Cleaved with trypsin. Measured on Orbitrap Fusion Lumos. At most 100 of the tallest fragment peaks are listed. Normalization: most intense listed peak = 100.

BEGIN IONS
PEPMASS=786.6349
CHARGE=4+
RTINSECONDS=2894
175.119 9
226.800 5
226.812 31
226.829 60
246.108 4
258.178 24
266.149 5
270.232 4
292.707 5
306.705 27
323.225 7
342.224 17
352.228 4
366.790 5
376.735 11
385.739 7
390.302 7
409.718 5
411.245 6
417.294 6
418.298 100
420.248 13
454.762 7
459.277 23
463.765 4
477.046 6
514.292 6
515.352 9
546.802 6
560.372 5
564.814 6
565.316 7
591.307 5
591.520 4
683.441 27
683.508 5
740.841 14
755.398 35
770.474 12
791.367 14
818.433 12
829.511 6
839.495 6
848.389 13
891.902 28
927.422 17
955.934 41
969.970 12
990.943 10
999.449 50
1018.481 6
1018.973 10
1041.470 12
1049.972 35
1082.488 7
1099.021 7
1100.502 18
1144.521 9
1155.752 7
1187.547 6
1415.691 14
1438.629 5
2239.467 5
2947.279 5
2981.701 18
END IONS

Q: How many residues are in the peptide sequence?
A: It has 28 residues.

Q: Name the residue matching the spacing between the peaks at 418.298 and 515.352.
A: The residue matching the gap of 97.054 is proline (P), residue mass 97.053.

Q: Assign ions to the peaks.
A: {"175.12": "y1", "246.11": "internal ASS", "266.15": "internal PPA", "390.30": "a1", "409.72": "y6 2+", "418.30": "b1", "459.28": "y3", "515.35": "b2", "683.44": "b4", "740.84": "y13 2+", "770.47": "b5", "791.37": "y14 2+", "818.43": "y6", "839.50": "b6-H2O", "848.39": "y15 2+", "891.90": "y16 2+", "927.42": "y17 2+", "955.93": "y18 2+", "990.94": "y19-NH3 2+", "999.45": "y19 2+", "1049.97": "y20 2+", "1100.50": "y21 2+"}

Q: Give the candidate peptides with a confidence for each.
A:
1. (+304.21)-LPPASSSTTSGASNTSSTSQGDIMDQRR, probability 99%

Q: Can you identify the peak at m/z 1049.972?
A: m/z 1049.972 = y20 2+; the last 20 residues (TSGASNTSSTSQGDIMDQRR), charge 2+.